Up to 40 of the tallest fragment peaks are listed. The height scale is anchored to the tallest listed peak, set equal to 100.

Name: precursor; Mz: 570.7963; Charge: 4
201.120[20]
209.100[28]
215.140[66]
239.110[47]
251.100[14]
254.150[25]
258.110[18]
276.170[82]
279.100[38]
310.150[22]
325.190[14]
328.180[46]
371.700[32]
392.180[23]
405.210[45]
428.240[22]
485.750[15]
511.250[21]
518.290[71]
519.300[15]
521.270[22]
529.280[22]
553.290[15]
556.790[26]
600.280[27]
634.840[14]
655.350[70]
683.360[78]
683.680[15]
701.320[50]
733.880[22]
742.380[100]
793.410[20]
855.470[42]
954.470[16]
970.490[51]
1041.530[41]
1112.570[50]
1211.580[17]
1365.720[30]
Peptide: TLYDIAHTPGVAADLSHIETR
ID confidence: 99%
Theoretical neutral mass: 2279.1546 Da
Precursor mass error: +0.7 ppm
Intensity explained: 79%
Cleavages seen: 13 of 20
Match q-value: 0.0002
Specificity: one end was not made by the enzyme
Residues the ladder does not order: T1-L2, Y3-H7, G10-V11, T20-R21
Fragment ions:
y2	276.170
y3	405.210
y4	518.290
y5	655.350
y5(2+)	328.180
y6	742.380
y6(2+)	371.700
y7	855.470
y7(2+)	428.240
y8	970.490
y8(2+)	485.750
y9	1041.530
y9(2+)	521.270
y10	1112.570
y10(2+)	556.790
y12(2+)	634.840
y13	1365.720
y13(2+)	683.360
y14(2+)	733.880
b2	215.140
y15-H2O(2+)	793.410
int(PGV)	254.150
int(AAD)	258.110
int(YD)	279.100
int(AHT)	310.150
int(PGVA)	325.190
int(LYD)	392.180
int(PGVAAD)	511.250

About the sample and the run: Material from Rattus norvegicus was analysed. The study compares the hepatotoxicity of 3-n-butylphthalide and its major metabolites in primary human and rat hepatocytes, and maps covalent protein adducts formed by the reactive metabolite 3-OH-NBP. It also tests whether glutathione or N-acetylcysteine reduces these adducts. The single deposited run appears to be a control sample from rat hepatocytes. The proteins were cleaved with trypsin. Spectra from Q Exactive HF-X.